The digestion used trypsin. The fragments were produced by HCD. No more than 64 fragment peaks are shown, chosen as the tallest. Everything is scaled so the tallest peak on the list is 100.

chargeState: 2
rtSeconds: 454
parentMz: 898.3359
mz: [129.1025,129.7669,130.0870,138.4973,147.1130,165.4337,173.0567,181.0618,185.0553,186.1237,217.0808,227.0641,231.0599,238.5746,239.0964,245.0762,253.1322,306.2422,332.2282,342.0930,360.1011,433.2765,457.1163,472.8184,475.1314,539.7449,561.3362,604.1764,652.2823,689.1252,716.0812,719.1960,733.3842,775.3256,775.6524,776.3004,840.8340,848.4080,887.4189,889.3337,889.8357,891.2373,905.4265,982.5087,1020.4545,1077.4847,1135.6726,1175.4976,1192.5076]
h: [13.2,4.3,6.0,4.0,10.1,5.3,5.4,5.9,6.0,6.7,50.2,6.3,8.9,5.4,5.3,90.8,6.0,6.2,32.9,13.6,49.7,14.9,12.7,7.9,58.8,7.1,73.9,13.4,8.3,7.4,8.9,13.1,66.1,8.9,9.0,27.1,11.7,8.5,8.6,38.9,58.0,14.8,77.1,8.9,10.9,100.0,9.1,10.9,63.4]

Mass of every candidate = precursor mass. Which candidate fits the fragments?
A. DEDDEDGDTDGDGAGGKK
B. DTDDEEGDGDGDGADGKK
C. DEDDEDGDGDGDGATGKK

DEDDEDGDGDGDGATGKK, choice C. Matching the b and y ions to the spectrum gives 14 for A, 4 for B and 18 for C.

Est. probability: 90%
Peak assignments:
ion	m/z
y1-H2O	129.10
y1-NH3	130.09
y1	147.11
int. DG	173.06
int. GK	186.12
a2	217.08
b2-H2O	227.06
int. DD	231.06
b2	245.08
y3	332.23
b3-H2O	342.09
b3	360.10
y4	433.28
b4-H2O	457.12
b4	475.13
y6	561.34
b5	604.18
y14-H2O++	652.28
b6	719.20
y8	733.38
y16++	776.30
y17++	840.83
y9	848.41
y10-H2O	887.42
precursor-H2O++	889.33
precursor-NH3++	889.84
b8	891.24
y10	905.43
y11	1020.45
y12	1077.48
y13-NH3	1175.50
y13	1192.51